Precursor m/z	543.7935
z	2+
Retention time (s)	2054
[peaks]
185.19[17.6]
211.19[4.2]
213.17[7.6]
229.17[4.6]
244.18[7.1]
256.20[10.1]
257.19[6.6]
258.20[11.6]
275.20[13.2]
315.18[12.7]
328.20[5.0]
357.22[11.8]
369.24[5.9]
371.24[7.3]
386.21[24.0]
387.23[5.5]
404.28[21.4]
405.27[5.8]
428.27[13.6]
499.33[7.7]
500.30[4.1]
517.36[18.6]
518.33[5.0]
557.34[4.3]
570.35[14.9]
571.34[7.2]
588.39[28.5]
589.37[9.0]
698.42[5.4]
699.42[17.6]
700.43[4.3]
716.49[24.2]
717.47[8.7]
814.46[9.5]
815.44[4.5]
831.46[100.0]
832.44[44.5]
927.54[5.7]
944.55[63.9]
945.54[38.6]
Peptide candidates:
1. (+43.01)-VIDQAIEQK	85%
Modified residues: carbamylation on the N-terminus
Calculated mass: 1085.5717 Da
Precursor error: +0.7 ppm
Matched intensity: 80%
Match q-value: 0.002
Residues whose order the peaks leave open: Q8-K9
Annotated peaks: 256.20 is b2 | 258.20 is y2-NH3 | 275.20 is y2 | 371.24 is b3 | 386.21 is y3-H2O | 404.28 is y3 | 405.27 is y3 M+1 | 517.36 is y4 | 518.33 is y4 M+1 | 570.35 is b5 | 588.39 is y5 | 589.37 is y5 M+1 | 698.42 is y6-H2O | 699.42 is y6-NH3 | 700.43 is y6-NH3 M+1 | 716.49 is y6 | 717.47 is y6 M+1 | 814.46 is y7-NH3 | 815.44 is y7-NH3 M+1 | 831.46 is y7 | 832.44 is y7 M+1 | 927.54 is y8-NH3 | 944.55 is y8 | 945.54 is y8 M+1

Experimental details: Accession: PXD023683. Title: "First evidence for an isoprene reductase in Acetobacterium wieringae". Recorded for this sample: organism: enrichment culture (Acetobacterium wieringae and Comamonas sp.); material: cells; medium: H2/bicarbonate minimal medium; treatment: no isoprene; time: 10 days. Cleaved with trypsin. Run on Orbitrap Fusion Lumos, fragmented with HCD. Low-resolution MS/MS; allow 0.5 m/z on fragment masses.